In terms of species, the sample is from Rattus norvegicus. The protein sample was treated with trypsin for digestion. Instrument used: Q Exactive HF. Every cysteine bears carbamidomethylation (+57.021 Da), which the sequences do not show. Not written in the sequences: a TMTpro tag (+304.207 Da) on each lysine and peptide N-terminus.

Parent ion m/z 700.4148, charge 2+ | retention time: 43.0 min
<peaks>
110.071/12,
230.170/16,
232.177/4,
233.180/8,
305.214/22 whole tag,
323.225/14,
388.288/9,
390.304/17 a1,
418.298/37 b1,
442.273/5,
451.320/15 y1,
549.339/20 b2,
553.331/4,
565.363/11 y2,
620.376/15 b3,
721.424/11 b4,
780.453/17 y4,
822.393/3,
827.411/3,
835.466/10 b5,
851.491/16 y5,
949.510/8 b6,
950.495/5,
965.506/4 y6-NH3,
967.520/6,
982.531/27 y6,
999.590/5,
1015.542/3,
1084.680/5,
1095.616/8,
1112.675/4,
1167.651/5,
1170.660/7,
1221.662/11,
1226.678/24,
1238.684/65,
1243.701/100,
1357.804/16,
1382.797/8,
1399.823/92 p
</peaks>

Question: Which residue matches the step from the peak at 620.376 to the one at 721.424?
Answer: The step is 101.048; threonine (T) has residue mass 101.048 and matches it.

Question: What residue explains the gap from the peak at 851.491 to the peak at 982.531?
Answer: That is a gap of 131.040, so it matches methionine (M) (residue mass 131.040).

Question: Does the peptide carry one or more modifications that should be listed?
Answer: Modifications to report: none.

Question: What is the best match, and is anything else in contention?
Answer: IMATNNK (high)

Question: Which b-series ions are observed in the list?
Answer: b1, b2, b3, b4, b5 and b6.

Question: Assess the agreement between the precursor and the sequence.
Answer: A theoretical m/z of 700.4148 puts the error at 0.0 ppm.